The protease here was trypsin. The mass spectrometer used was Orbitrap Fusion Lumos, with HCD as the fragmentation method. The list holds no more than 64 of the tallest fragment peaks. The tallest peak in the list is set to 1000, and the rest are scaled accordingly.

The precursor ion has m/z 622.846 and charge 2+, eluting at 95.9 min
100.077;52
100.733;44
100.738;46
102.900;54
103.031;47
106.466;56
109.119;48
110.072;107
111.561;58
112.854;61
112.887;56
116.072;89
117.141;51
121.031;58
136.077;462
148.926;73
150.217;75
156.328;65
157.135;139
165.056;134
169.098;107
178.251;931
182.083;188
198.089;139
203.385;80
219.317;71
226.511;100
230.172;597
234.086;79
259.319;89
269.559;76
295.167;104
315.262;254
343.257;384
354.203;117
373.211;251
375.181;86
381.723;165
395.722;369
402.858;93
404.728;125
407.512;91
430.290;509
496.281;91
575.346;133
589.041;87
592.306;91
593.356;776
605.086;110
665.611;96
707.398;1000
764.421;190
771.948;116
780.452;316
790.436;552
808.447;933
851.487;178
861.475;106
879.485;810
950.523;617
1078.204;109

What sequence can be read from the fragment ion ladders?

Charge 2+ and m/z 622.846 put the neutral mass of the precursor at 1243.677 Da.

b series (read from the N-terminus; start 1.007, a proton):
b1 343.257: +342.250 = L/I with the terminal +229.16
b2 430.290: +87.033 = S
b3 593.356: +163.066 = Y
b4 707.398: +114.042 = N
b5 808.447: +101.049 = T
b6 879.485: +71.038 = A
b7 950.523: +71.038 = A
Whole peptide (MH+, less water) minus the last b ion: 276.15 = possibly L/I + Y (order not shown)

What the steps support is [TMT6plex]-LSYNTAA(276.15 Da); they leave the rest open. L stands for leucine or isoleucine, which have the same mass.

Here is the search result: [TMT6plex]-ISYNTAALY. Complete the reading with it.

276.15 = LY (calculated 276.147)
Peptide mass: 1243.665 Da (calculated).

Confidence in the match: very high, 99%
Fragment assignments: 182.083 is y1 +Y | 295.167 is y2 +L | 343.257 is b1 +[TMT6plex]-I | 430.290 is b2 +S | 593.356 is b3 +Y | 707.398 is b4 +N | 808.447 is b5 +T | 879.485 is b6 +A | 950.523 is b7 +A | 575.346 is b3-18 | 790.436 is b5-18 | 861.475 is b6-18 | 315.262 is a1 | 780.452 is a5 | 851.487 is a6 | 136.077 is Imm-Y | 230.172 is cleaved tag